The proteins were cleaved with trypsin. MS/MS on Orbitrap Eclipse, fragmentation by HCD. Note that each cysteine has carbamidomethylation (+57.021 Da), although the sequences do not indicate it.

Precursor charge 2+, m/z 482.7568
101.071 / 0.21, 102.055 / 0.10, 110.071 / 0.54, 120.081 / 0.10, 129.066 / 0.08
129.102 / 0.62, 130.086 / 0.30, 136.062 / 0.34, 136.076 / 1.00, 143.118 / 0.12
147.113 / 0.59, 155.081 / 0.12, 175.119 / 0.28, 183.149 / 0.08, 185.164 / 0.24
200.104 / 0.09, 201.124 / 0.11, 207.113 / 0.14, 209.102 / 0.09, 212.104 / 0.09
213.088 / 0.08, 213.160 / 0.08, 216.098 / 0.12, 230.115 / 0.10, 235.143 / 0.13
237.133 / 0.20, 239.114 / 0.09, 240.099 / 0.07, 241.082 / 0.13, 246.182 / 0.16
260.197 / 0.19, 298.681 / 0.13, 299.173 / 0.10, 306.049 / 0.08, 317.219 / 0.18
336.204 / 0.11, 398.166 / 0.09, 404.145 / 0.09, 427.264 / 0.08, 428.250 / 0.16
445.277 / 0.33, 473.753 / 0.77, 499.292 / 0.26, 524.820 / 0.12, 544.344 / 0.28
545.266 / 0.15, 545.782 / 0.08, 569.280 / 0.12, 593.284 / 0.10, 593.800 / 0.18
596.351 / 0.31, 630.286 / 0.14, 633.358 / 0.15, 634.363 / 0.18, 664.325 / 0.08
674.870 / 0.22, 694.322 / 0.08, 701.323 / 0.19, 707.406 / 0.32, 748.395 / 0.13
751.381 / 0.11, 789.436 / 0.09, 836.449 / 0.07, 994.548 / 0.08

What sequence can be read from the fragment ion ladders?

The precursor's neutral mass is 963.499 Da, given m/z 482.7568 and charge 2+.

y ions read from the C-terminal end; the starting point is water plus a proton (19.018):
y1 147.113: +128.095 = K
y2 246.182: +99.069 = V
y3 317.219: +71.037 = A
y4 445.277: +128.058 = Q
y5 544.344: +99.067 = V
y6 707.406: +163.062 = Y
y7 836.449: +129.043 = E
Subtracting the last y ion from MH+: 128.06 = Q

The spectrum is assigned to QEYVQAVK, calculated mass 963.503 Da.

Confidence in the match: 0.99
Annotated peaks:
  136.08 immonium Y
  473.75 precursor-H2O++
  129.10 y1-H2O+
  147.11 y1+
  445.28 y4+
  707.41 y6+
  130.09 y1-NH3+
  544.34 y5+
  101.07 a1+
  701.32 b6-H2O+
  317.22 y3+
  246.18 y2+
  428.25 y4-NH3+
  630.29 b5-H2O+
  241.08 b2-NH3+
  230.12 a2+
  299.17 internal-VQA
  102.06 immonium E
  404.15 b3-NH3+
  200.10 internal-QA
  427.26 y4-H2O+
  836.45 y7+
  240.10 b2-H2O+